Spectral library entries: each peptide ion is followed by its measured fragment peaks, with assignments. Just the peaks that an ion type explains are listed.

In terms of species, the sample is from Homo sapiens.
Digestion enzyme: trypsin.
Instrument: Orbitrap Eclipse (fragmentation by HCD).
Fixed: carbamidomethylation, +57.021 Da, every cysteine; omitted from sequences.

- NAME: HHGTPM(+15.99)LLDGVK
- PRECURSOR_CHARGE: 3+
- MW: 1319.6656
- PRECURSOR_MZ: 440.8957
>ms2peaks
147.113;999 = y(1)
129.102;907 = y(1)-H2O
256.622;903 = b(5)-H2O++
130.087;669 = y(1)-NH3
644.396;667 = y(6)
531.317;643 = y(5)
303.203;523 = y(3)
275.125;506 = b(2)
418.230;502 = y(4)
433.193;432 = b(4)
339.146;431 = b(6)++
419.562;356 = p-CH4SO+++
444.747;349 = y(8)++
415.184;339 = b(4)-H2O
330.140;334 = b(6)-H2O++
265.628;264 = b(5)++
286.140;242 = LDG internal
314.135;211 = b(3)-H2O
677.287;170 = b(6)
791.437;166 = y(7)
217.101;155 = b(4)++
727.436;147 = y(7)-CH4SO
Confidence: very strong

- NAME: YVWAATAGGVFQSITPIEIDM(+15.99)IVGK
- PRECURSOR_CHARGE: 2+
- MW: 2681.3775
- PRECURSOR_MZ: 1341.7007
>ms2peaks
1130.619;999 = y(10)
159.091;945 = imm. W
1231.657;826 = y(11)
520.259;649 = b(4)
1066.612;586 = y(10)-CH4SO
1431.778;496 = y(13)
674.333;415 = b(6)-H2O
449.217;410 = b(3)
591.290;402 = b(5)
920.480;376 = y(8)
1706.887;343 = y(15)
1920.022;334 = y(18)
791.431;326 = y(7)
303.205;326 = y(3)
329.162;322 = WAA internal
678.348;313 = y(6)
877.428;313 = b(9)
1167.660;312 = y(11)-CH4SO
692.335;285 = b(6)
568.297;284 = PIEID internal
1367.779;279 = y(13)-CH4SO
976.489;249 = b(10)
204.134;228 = y(2)
263.139;225 = b(2)
136.075;224 = imm. Y
258.123;220 = WA internal
763.380;213 = b(7)
745.369;196 = b(7)-H2O
614.354;176 = y(6)-CH4SO
1413.768;153 = y(13)-H2O
235.143;142 = a(2)
376.154;141 = IDM(+15.99) internal
129.102;125 = y(1)-H2O
215.139;116 = IT internal
416.291;115 = y(4)
Confidence: very strong